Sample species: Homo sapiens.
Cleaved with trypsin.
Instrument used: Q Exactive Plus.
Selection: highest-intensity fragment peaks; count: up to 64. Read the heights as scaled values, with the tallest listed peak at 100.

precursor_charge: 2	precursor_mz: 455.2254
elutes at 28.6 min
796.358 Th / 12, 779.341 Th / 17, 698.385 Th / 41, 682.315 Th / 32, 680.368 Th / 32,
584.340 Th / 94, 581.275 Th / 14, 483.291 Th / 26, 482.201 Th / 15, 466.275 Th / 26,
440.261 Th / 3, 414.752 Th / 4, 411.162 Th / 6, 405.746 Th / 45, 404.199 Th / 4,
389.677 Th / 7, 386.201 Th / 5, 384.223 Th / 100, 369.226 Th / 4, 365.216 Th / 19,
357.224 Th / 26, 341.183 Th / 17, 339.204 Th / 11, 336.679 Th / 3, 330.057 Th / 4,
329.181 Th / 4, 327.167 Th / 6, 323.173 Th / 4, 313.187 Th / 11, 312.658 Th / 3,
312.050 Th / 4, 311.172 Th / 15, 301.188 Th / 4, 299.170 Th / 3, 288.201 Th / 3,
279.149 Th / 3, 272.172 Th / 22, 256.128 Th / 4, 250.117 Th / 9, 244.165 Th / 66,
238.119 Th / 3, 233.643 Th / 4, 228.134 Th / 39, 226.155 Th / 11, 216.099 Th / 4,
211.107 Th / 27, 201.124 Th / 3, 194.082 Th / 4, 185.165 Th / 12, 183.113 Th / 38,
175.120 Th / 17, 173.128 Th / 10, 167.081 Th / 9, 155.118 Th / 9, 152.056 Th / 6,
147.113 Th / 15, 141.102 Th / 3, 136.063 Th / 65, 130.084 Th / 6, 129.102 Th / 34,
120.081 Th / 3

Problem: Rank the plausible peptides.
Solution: LNTVAS(+79.97)PK [high]

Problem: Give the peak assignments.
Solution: y1-H2O (129.102), y1-NH3 (130.084), y1 (147.113), int. TV-CO (173.128), int. TV-H2O (183.113), int. TV (201.124), b2-NH3 (211.107), int. NT (216.099), y2-H2O (226.155), b2 (228.134), y2 (244.165), a3 (301.188), b3-H2O (311.172), y3-H3PO4 (313.187), b3 (329.181), y4-H3PO4 (384.223), int. NTVA (386.201), y7-H2O++ (389.677), y3 (411.162), y4 (482.201), y5-H3PO4 (483.291), y5 (581.275), y6-H3PO4 (584.340), y6 (682.315), y7-H3PO4 (698.385), y7 (796.358)

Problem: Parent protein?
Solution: Msx2-interacting protein (SPEN, Q96T58), residues 1057 to 1064.

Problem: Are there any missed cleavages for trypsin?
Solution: Zero missed sites.

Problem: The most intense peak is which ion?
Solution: The annotation at m/z 384.223 is y4-H3PO4, which stands for the last 4 residues (ASPK), charge 1+ after loss of phosphoric acid.